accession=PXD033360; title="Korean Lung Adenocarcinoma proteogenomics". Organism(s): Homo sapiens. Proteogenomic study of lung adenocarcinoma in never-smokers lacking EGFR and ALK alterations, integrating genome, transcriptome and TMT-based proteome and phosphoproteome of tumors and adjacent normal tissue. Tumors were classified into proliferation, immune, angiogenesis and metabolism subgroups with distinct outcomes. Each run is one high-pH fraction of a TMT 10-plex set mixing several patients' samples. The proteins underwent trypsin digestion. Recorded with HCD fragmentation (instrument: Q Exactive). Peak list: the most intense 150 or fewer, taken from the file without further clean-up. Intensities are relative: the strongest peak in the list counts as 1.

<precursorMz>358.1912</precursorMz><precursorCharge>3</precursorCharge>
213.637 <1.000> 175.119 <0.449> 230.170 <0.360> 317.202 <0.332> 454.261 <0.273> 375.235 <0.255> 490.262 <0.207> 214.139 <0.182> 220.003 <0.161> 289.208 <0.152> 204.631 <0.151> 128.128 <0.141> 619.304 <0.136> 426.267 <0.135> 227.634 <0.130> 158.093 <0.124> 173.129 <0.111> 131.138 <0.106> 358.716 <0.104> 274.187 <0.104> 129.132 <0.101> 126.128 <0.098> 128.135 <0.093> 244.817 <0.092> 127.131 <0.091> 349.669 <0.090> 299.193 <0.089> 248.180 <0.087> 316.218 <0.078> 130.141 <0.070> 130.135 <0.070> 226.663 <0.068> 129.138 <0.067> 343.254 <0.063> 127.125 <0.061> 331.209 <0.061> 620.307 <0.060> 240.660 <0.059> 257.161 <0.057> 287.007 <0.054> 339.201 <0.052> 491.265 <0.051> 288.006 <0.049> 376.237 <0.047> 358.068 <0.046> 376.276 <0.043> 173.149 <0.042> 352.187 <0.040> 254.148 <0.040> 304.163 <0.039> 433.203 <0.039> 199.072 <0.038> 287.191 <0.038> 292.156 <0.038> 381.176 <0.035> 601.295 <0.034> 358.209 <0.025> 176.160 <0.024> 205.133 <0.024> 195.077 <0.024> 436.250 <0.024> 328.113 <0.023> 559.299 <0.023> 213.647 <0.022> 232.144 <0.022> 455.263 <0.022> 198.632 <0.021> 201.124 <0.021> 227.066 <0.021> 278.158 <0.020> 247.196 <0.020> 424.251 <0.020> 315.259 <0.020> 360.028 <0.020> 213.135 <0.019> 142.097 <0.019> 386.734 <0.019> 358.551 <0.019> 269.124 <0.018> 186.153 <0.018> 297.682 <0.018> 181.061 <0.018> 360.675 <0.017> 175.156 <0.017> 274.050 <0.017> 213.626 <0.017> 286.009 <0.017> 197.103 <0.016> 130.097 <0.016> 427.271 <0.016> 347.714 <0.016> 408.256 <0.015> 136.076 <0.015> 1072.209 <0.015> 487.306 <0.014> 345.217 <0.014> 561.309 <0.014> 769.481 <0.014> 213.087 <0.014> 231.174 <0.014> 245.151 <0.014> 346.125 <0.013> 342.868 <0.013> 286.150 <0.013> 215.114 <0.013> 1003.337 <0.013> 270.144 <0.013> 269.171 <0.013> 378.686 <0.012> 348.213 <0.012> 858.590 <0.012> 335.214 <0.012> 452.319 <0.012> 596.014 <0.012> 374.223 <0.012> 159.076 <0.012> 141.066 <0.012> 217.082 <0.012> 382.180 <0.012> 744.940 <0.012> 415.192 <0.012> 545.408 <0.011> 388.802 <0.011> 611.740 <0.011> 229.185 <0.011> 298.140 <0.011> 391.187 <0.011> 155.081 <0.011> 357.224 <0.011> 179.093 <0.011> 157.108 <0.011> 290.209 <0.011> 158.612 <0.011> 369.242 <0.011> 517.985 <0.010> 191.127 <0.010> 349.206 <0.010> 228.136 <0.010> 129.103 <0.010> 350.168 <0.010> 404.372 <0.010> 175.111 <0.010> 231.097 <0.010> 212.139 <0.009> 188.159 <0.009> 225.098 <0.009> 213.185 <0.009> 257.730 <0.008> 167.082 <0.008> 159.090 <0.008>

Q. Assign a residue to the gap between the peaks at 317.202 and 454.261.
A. The match is histidine (H): gap 137.059, residue mass 137.059.

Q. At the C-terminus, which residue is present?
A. Arginine, written R.

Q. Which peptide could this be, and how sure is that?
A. (tmt)-SHEDTVR - firm

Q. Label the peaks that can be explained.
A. 126.128: reporter, 127.125: reporter, 127.131: reporter, 128.128: reporter, 128.135: reporter, 129.132: reporter, 129.138: reporter, 130.135: reporter, 130.141: reporter, 131.138: reporter, 157.108: y1-18, 158.093: y1-17, 173.129: int. TV-28, 175.119: y1, 199.072: int. DT-18, 201.124: int. TV, 217.082: int. DT, 227.634: b2(2+), 228.136: b2(2+) 13C, 230.170: intact tag, 231.174: intact tag 13C, 257.161: y2-17, 274.187: y2, 289.208: a1, 290.209: a1 13C, 292.156: b3(2+), 317.202: b1, 328.113: int. EDT-18, 346.125: int. EDT, 349.669: b4(2+), 350.168: b4(2+) 13C, 352.187: precursor-18(3+), 357.224: y3-18, 375.235: y3, 376.237: y3 13C, 378.686: y6(2+), 391.187: b5-18(2+), 426.267: a2, 427.271: a2 13C, 436.250: b2-18, 454.261: b2, 455.263: b2 13C, 490.262: y4, 491.265: y4 13C, 601.295: y5-18, 619.304: y5, 620.307: y5 13C

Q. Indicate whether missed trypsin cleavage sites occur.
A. None were missed.

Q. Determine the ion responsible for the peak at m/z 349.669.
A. m/z 349.669 = b4(2+); the first 4 residues (SHED), charge 2+.

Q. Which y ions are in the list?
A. y1, y2, y3, y4, y5 and y6.